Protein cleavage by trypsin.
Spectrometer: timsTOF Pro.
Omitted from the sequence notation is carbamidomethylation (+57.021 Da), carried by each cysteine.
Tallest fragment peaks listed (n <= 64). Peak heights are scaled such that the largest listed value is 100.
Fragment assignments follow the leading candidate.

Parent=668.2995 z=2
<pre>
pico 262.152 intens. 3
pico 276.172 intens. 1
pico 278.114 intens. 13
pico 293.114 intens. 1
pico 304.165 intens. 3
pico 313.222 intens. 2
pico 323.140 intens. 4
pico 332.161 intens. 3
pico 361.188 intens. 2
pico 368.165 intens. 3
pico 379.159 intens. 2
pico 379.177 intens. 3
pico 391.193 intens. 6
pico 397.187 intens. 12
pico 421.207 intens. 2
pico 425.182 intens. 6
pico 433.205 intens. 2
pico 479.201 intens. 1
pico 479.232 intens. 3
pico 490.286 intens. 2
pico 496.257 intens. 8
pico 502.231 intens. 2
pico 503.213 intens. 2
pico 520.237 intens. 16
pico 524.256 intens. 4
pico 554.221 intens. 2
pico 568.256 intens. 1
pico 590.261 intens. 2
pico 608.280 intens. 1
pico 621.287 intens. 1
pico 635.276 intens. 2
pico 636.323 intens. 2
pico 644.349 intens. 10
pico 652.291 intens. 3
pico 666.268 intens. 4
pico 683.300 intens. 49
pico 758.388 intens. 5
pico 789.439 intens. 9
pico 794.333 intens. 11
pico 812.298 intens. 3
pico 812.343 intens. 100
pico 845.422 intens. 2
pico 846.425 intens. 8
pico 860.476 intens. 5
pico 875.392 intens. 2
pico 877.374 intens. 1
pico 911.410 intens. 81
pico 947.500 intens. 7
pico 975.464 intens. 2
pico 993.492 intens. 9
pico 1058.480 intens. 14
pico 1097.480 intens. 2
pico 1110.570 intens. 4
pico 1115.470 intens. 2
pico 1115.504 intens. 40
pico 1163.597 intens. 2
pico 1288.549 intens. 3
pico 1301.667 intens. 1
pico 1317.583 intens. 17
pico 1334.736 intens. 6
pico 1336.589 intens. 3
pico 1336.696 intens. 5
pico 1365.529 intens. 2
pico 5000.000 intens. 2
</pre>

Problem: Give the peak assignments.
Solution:
ion	m/z
y2+	262.152
y3+	391.193
y4+	520.237
y5+	683.300
y6+	812.343
y7+	911.410
y8+	1058.480
y9+	1115.504
b3+	278.114
b4+	425.182
b5+	524.256
y4-H2O+	502.231
y4-NH3+	503.213
y5-NH3+	666.268
y6-H2O+	794.333
a4+	397.187
a5+	496.257
int. EY	293.114
int. GFV	304.165
int. GFVE	433.205

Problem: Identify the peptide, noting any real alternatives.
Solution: GYGFVEYEESR, probability 0.99

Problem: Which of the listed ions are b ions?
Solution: b3, b4 and b5.

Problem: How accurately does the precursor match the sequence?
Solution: Error +4.9 ppm vs. calculated m/z 668.2962.

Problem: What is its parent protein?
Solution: RRM domain-containing protein (EDS130_LOCUS13270, A0A813SGT6, Adineta ricciae), residues 53 to 63; number of other genes with the same peptide: 9.